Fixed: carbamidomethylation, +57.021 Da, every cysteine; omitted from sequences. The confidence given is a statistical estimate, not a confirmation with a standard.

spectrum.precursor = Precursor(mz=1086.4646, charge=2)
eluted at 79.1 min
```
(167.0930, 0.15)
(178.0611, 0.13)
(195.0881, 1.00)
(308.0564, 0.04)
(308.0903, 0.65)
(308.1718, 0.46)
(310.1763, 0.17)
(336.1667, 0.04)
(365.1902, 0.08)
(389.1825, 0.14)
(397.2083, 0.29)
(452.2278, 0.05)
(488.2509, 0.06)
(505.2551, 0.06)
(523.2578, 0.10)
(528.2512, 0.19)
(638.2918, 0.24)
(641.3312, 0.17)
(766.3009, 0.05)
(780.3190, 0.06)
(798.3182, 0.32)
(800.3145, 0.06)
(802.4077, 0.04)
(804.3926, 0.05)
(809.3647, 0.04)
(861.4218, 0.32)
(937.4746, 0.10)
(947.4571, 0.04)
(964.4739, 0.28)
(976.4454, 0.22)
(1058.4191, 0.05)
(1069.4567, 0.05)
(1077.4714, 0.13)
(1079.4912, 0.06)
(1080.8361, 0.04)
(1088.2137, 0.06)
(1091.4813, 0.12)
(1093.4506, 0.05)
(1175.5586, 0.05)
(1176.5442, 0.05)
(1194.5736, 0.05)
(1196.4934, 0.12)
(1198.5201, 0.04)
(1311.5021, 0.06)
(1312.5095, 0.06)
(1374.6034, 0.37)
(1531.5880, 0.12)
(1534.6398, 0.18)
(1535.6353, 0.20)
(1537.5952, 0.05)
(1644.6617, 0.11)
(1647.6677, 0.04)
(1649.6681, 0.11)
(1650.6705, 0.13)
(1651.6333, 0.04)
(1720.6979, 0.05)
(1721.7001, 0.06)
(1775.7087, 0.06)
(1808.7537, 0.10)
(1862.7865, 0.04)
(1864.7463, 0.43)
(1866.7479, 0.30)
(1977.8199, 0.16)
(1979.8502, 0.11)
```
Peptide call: GHIGSADCPWDDGYLMSYK
How sure: confident, 99%
Mods: only the fixed ones
Elemental formula: C95H134N24O31S2
Precursor mass error: +2.7 ppm
Matched intensity: 70%
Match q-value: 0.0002
Precursor neutral mass: 2170.915 Da
Interpreted peaks:
167.09: a(2)+
195.09: b(2)+
308.17: b(3)+
310.18: y(2)+
365.19: b(4)+
397.21: y(3)+
452.23: b(5)+
505.26: b(6)-H2O+
523.26: b(6)+
528.25: y(4)+
638.29: b(7)+
641.33: y(5)+
766.30: b(14)++
780.32: b(8)-H2O+
798.32: b(8)+
804.39: y(6)+
861.42: y(7)+
976.45: y(8)+
1077.47: parent-H2O++
1091.48: y(9)+
1196.49: b(11)+
1311.50: b(12)+
1312.51: b(12)+ M+1
1374.60: y(11)+
1531.59: b(14)+
1534.64: y(12)+
1535.64: y(12)+ M+1
1644.66: b(15)+
1649.67: y(13)+
1650.67: y(13)+ M+1
1720.70: y(14)+
1721.70: y(14)+ M+1
1775.71: b(16)+
1864.75: y(16)+
1977.82: y(17)+

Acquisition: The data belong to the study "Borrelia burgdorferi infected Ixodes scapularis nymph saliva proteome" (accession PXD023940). Saliva collected into 2% pilocarpine-PBS; about 2 µg protein digested in-solution with trypsin in 2 M urea, reduced with TCEP, alkylated with iodoacetamide; nanoflow LC-MS/MS on a Q Exactive; spectral counting (NSAF). Conditions of this sample: organism: Ixodes scapularis; material: saliva. Proteins were cut into peptides with trypsin. What were the spectra measured on? Q Exactive.